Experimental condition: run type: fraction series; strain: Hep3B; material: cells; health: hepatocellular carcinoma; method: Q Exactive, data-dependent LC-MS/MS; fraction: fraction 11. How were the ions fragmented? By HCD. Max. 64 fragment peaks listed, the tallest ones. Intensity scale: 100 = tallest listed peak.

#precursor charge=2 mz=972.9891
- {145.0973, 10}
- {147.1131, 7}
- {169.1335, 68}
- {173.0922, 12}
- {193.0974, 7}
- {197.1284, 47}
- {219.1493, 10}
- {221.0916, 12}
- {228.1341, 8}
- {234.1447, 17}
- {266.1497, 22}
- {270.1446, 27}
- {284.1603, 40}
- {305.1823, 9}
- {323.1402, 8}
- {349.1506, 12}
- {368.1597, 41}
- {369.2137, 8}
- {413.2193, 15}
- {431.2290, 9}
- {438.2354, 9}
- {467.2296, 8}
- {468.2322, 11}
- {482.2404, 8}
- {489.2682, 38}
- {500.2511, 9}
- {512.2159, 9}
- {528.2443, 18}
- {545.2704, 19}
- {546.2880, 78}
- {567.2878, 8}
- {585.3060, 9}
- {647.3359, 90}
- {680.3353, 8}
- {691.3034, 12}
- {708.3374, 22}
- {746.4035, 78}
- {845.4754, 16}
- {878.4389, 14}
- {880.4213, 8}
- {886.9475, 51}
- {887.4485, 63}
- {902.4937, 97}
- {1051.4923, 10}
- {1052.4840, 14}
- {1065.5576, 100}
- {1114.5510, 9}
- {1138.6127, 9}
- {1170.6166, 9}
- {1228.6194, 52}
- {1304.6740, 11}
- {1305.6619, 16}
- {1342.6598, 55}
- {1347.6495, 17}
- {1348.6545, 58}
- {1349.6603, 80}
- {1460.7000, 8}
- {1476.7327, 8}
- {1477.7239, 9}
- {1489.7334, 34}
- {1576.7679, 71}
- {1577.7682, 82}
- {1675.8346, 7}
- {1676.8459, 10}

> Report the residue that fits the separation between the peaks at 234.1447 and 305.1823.
A difference of 71.0376 is observed; it matches alanine (A), residue mass 71.0371.

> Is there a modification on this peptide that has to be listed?
No, none to report.

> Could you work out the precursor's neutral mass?
M = (m/z − 1.00728) × 2 = 1943.964 Da.

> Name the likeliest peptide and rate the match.
1. TAPVSFNYYGVVTGPSASK [almost certain, 99%]

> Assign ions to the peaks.
147.1131 y1, 234.1447 y2, 305.1823 y3, 489.2682 y5, 546.2880 y6, 647.3359 y7, 746.4035 y8, 845.4754 y9, 902.4937 y10, 1065.5576 y11, 1228.6194 y12, 1342.6598 y13, 1489.7334 y14, 1576.7679 y15, 1675.8346 y16, 886.9475 y17^2, 173.0922 b2, 270.1446 b3, 369.2137 b4, 880.4213 b8, 878.4389 y17-NH3^2, 438.2354 b5-H2O, 585.3060 b6-H2O, 145.0973 a2, 169.1335 internal-PV-CO, 193.0974 internal-YG-CO, 197.1284 internal-PV, 221.0916 internal-YG, 266.1497 internal-PVS-H2O, 284.1603 internal-PVS, 349.1506 internal-SFN, 431.2290 internal-PVSF, 512.2159 internal-SFNY, 545.2704 internal-PVSFN, 708.3374 internal-PVSFNY, 887.4485 y17^2 isotope, 1577.7682 y15 isotope, 1676.8459 y16 isotope

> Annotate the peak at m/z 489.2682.
The signal at m/z 489.2682 is annotated y5: the last 5 residues (PSASK), charge 1+.

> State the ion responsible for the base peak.
The signal at m/z 1065.5576 is annotated y11: the last 11 residues (YGVVTGPSASK), charge 1+.